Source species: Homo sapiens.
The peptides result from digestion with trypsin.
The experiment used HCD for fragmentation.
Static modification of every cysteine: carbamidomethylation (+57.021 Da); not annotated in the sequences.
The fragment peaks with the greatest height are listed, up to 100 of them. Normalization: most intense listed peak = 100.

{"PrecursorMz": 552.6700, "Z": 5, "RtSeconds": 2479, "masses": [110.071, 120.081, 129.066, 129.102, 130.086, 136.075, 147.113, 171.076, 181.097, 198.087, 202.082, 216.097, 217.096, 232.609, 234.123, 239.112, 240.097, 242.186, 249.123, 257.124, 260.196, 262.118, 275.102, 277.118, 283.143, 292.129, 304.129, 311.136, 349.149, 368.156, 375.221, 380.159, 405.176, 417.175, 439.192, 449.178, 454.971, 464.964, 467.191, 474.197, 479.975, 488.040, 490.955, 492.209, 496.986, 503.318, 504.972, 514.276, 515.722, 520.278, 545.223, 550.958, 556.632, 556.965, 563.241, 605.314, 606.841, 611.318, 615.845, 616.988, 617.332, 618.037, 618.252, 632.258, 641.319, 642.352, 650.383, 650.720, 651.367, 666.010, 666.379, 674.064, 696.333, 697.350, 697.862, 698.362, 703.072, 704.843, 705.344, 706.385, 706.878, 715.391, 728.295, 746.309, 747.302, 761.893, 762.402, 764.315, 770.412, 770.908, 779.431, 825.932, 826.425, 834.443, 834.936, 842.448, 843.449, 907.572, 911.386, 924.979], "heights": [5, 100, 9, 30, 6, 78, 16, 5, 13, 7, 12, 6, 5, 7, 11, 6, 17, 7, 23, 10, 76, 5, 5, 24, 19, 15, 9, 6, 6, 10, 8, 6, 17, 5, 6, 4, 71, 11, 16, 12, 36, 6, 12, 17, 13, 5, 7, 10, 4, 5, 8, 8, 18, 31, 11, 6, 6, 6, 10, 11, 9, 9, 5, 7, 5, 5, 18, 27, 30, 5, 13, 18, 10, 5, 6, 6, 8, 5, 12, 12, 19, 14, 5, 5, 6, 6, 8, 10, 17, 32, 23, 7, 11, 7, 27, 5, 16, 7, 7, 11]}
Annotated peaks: y1 147.113, y2 260.196, y3 375.221, y4 503.318, y5 666.379, y7 907.572, y10^2 615.845, y11^2 651.367, y12^2 715.391, y13^2 779.431, y14^2 843.449, y15^2 924.979, y15^3 616.988, y16^3 666.010, b2 277.118, b3 405.176, b4 492.209, b5 563.241, b7 764.315, b8 911.386, y1-18 129.102, y1-17 130.086, y2-18 242.186, y10-18^2 606.841, y11-18^2 642.352, y12-18^2 706.385, y12-17^2 706.878, y13-18^2 770.412, y13-17^2 770.908, y14-18^2 834.443, y14-17^2 834.936, b4-18 474.197, b6-18 632.258, b7-18 746.309, b7-17 747.302, a2 249.123, QS-18 internal 198.087, SN internal 202.082, QS internal 216.097, NF-28 internal 234.123, QQ internal 257.124, NF internal 262.118, FY-28 internal 283.143, YQ internal 292.129, FY internal 311.136, SNF internal 349.149, LYKD internal 520.278, imm(H) 110.071, imm(F) 120.081, imm(Y) 136.075
Call: FEQSASNFYQQQAEGHKLYKDLK
Match probability: 0.90
Also possible: -
Modifications: none | Error: -7.8 ppm | Explained intensity: 60% | Cleavages seen: 17 of 22 | From protein: Bridging integrator 2 (BIN2, Q9UBW5) | Position in protein: 43-65 | Species: Homo sapiens